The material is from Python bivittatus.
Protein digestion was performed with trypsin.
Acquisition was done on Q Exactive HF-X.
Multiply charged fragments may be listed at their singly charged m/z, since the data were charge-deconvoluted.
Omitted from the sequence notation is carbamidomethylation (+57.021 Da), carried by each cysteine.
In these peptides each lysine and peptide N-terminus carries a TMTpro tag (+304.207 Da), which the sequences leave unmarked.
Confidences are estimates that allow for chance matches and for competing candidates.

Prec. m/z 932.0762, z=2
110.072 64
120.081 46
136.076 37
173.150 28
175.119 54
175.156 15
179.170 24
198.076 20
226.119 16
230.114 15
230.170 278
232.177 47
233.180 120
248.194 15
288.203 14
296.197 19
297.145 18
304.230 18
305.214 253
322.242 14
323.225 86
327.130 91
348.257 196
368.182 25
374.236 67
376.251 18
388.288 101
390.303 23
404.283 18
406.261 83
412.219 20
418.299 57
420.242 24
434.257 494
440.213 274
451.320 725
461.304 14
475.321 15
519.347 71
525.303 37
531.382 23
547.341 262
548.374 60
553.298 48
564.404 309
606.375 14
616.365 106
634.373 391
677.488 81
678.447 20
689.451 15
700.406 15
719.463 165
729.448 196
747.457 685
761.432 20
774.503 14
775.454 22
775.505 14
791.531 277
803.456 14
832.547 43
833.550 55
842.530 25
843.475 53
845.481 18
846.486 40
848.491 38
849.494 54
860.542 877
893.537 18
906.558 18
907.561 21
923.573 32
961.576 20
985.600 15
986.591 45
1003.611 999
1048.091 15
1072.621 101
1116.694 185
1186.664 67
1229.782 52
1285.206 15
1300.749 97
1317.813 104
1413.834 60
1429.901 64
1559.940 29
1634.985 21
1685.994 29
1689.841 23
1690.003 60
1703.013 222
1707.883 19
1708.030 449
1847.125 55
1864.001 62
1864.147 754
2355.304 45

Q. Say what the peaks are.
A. 1003.611 [y6] | 860.542 [b5] | 451.320 [y1] | 747.457 [b4] | 434.257 [b1] | 634.373 [b3] | 564.404 [y2] | 791.531 [y4] | 440.213 [internal-LPDN] | 547.341 [b2] | 305.214 [cleaved tag] | 729.448 [b4-H2O] | 1116.694 [y7] | 719.463 [a4] | 616.365 [b3-H2O] | 1072.621 [b7] | 327.130 [internal-PDN] | 406.261 [a1] | 677.488 [y3] | 519.347 [a2] | 1186.664 [b8] | 1429.901 [y10] | 1229.782 [y8] | 553.298 [internal-PDNLL] | 986.591 [y6-NH3] | 832.547 [a5] | 842.530 [b5-H2O] | 906.558 [y5] | 985.600 [y6-H2O] | 606.375 [a3] | 775.505 [y4-NH3 isotope] | 774.503 [y4-NH3]

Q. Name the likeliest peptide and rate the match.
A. EISLLPDNLLK (99%)

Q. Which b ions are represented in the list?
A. b1, b2, b3, b4, b5, b7 and b8.

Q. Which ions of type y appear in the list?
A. y1, y2, y3, y4, y5, y6, y7, y8 and y10.